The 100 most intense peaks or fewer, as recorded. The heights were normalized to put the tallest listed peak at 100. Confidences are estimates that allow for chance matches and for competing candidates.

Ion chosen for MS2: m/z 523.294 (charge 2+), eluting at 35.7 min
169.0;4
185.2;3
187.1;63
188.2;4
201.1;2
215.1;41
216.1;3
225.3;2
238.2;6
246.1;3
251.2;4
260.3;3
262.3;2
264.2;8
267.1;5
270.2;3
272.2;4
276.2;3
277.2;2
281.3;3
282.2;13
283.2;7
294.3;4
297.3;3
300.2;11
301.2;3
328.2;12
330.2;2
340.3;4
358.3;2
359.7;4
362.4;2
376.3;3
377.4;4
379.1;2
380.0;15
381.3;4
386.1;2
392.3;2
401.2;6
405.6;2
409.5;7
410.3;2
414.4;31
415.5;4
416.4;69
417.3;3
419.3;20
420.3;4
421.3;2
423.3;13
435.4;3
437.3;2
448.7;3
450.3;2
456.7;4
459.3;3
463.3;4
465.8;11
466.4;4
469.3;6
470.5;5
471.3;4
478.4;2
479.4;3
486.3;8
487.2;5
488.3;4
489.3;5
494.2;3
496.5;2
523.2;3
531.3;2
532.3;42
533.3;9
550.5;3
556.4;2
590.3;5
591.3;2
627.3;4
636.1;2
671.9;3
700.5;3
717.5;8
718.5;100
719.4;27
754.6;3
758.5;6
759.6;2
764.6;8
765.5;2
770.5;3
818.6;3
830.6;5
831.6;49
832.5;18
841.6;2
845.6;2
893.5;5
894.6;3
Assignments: {"282.2": "y2+", "419.3": "y3+", "532.3": "y4+", "718.5": "y5+", "831.6": "y6+", "416.4": "y6++", "465.8": "y7++", "215.1": "b2+", "328.2": "b3+", "627.3": "b5+", "764.6": "b6+", "893.5": "b7+", "264.2": "y2-H2O+", "187.1": "a2+", "300.2": "a3+", "420.3": "y3+ iso1", "533.3": "y4+ iso1", "719.4": "y5+ iso1", "765.5": "b6+ iso1", "832.5": "y6+ iso1", "894.6": "b7+ iso1"}
Leading candidate: DVIWLHEK[+6.0201]
Confidence: confident, 99%
PTMs: a heavy SILAC label on K8; Monoisotopic mass: 1044.5700 Da; Explained intensity: 62%; Bond coverage: 7 of 7; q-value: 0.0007; Protein's organism: Saccharomyces cerevisiae; Observed mass: 1044.573 Da

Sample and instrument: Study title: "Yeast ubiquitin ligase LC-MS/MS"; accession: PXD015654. Organism(s): Saccharomyces cerevisiae. Recorded for this sample: material: cells; medium: synthetic complete medium (SILAC light/heavy); time: early logarithmic phase. Proteins were proteolysed with trypsin. For these measurements the instrument was LTQ Orbitrap Velos and fragmentation was done by CID. Low-resolution MS/MS; allow 0.5 m/z on fragment masses.